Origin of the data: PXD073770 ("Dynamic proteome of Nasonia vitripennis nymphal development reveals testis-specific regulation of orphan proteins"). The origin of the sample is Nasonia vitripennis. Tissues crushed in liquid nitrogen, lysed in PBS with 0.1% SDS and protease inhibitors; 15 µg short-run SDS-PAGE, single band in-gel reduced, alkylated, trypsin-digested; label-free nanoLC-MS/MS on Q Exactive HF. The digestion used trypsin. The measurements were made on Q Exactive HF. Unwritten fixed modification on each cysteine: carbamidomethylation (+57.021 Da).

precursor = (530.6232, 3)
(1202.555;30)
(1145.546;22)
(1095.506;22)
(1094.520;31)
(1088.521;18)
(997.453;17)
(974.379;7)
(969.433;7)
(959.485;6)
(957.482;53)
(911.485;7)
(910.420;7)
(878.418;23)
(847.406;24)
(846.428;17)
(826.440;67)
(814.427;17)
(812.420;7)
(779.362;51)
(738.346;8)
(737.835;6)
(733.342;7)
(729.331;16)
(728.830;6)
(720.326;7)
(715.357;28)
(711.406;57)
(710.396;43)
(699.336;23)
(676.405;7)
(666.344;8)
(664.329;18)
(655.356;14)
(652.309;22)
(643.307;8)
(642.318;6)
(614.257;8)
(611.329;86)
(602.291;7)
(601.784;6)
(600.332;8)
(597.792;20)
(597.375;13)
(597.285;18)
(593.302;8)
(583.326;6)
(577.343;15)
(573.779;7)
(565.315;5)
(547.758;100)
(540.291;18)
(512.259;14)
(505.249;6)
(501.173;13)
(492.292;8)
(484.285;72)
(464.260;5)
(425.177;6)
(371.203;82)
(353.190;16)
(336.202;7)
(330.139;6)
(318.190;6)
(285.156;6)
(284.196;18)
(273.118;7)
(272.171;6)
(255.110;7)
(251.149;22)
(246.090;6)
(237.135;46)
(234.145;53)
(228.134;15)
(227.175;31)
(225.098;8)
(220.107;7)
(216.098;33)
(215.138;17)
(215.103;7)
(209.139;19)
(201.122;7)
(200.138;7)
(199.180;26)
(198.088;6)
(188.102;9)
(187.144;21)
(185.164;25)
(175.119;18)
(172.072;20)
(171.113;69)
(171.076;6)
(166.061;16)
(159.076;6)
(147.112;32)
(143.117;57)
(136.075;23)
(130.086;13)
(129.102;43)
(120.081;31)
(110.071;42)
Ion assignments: [(175.119, "y1"), (666.344, "y5"), (910.420, "y7"), (997.453, "y8"), (1094.520, "y9"), (547.758, "y9 2+"), (597.285, "y10 2+"), (171.113, "b2"), (284.196, "b3"), (143.117, "a2"), (120.081, "immonium F"), (597.792, "y10 2+ iso1")]
Call: AVILVPSDEEFKSR, confident
Chemical formula: C71H116N18O23
Calculated monoisotopic mass: 1588.8461 Da
Mass error: +1.1 ppm
Intensity explained: 19%
Cleavages seen: 8 of 13
Species: Nasonia vitripennis
Order not shown by the fragments: A1-V2, D8-E9, E10-S13
Probably co-isolated: IGNTGGMMDNILHSK (3+, m/z 529.93): y1 147.112, y2 234.145, b3 285.156, y3 371.203, y4 484.285, y7 826.440, y8 957.482, y9 1088.521, y10 1145.546, y11 1202.555